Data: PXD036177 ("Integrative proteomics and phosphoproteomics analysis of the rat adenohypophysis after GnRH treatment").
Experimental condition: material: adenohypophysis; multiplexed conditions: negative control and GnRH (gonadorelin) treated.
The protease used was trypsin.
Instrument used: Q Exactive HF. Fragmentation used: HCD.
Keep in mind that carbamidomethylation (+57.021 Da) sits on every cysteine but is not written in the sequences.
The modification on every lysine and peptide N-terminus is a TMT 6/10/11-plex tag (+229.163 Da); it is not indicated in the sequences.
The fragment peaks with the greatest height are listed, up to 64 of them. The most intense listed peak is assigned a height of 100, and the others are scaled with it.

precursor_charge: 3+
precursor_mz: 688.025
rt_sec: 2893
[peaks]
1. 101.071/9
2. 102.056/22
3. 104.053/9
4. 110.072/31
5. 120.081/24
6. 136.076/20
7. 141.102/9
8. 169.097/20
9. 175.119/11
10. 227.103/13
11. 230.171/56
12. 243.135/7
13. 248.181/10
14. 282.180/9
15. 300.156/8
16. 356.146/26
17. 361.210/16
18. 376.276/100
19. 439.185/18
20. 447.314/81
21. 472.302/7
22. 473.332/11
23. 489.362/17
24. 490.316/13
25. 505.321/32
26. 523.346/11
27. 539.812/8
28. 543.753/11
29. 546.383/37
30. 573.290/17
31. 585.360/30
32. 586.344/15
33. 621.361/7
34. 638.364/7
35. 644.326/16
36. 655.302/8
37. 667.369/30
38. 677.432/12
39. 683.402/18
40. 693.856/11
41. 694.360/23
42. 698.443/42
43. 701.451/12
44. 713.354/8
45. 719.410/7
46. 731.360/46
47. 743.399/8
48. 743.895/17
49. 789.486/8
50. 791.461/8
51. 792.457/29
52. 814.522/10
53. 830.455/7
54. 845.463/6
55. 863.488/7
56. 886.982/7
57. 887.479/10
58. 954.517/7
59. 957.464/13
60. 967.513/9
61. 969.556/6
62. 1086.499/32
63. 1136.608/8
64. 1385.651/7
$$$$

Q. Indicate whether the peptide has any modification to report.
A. Yep: deamidation on N3.

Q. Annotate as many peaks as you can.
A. y1 +K (376.276); y2 +A (447.314); y3 +V (546.383); y4 +M (677.432); y5 +D (792.457); y6 +A (863.488); b1 +M (361.210); b3 +PN[Deamidated] (573.290); b4 +A (644.326); b5 +S (731.360); b7 +PE (957.464); b8 +E (1086.499); b11 +LAD (1385.651); b5-H2O (713.354); internal LAD (300.156); internal PEE (356.146); Imm-E (102.056); Imm-M (104.053); tag ion (230.171)

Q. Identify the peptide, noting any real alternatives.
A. MPN[Deamidated]ASPEELADMVAK
Confidence: 98%

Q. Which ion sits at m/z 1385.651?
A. You are looking at b11 at m/z 1385.651, which corresponds to the first 11 residues (MPNASPEELAD), charge 1+.